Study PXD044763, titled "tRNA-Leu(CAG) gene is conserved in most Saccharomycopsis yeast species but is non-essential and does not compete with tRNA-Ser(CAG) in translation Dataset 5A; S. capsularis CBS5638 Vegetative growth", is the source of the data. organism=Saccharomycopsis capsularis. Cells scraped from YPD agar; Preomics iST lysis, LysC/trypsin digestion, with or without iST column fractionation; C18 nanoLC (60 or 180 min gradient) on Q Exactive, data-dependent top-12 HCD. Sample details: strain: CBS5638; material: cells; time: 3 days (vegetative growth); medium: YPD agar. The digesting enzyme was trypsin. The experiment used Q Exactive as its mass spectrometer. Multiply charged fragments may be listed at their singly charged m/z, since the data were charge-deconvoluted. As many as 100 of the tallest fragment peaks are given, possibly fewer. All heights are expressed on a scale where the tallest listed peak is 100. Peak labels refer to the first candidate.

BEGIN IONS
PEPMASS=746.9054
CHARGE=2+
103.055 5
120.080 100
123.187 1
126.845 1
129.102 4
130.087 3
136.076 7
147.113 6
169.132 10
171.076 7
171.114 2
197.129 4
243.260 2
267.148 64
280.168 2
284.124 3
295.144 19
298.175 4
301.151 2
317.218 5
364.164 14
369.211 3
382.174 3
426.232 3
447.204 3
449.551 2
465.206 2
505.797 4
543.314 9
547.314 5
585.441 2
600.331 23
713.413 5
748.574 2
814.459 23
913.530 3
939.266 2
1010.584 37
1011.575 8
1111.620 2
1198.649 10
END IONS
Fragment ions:
147.113: y(1) +K
913.530: y(9)
1010.584: y(10) +P
505.797: y(10)++
1111.620: y(11) +T
1198.649: y(12) +S
295.144: b(2) +FF
382.174: b(3) +S
129.102: y(1)-H2O
130.087: y(1)-NH3
547.314: y(11)-H2O++
364.164: b(3)-H2O
465.206: b(4)-H2O
267.148: a(2)
284.124: int. GPE
369.211: int. TLGP
120.080: immonium F
Best candidate: FFSTPITLGPEGVK
Assignment confidence: probable, 90%
Modifications: none
Formula: C71H109N15O20
Monoisotopic mass: 1491.7973 Da
Cleavages seen: 5 of 13
Source protein: Malate dehydrogenase (DASC09_047050, A0AAV5QS28)
Residues: 283-296
Precursor neutral mass: 1491.796 Da